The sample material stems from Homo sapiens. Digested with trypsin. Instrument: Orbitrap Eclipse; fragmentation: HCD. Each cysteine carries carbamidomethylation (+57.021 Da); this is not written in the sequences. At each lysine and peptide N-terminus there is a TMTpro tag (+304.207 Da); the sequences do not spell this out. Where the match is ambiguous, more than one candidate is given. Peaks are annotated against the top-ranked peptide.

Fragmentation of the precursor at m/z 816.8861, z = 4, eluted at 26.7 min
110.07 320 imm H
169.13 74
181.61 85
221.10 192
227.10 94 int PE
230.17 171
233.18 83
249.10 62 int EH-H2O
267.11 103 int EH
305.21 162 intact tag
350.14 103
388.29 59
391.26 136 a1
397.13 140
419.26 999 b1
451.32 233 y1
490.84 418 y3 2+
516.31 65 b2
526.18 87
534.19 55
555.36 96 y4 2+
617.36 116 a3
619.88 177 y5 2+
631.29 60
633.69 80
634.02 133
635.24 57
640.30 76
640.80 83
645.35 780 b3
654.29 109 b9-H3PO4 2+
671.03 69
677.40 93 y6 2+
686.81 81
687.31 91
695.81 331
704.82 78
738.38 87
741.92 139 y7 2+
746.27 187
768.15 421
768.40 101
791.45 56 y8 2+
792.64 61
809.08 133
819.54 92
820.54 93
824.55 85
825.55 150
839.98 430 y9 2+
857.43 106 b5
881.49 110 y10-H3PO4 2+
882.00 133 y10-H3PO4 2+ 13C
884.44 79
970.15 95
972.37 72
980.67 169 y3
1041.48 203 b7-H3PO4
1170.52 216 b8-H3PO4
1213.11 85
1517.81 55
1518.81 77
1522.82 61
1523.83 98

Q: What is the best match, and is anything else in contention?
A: NPEPDS[Phospho]DEHT[Phospho]PVEDEEPKK
P(correct): 99%

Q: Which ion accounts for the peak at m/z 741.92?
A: m/z 741.92 = y7 2+; the last 7 residues (EDEEPKK), charge 2+.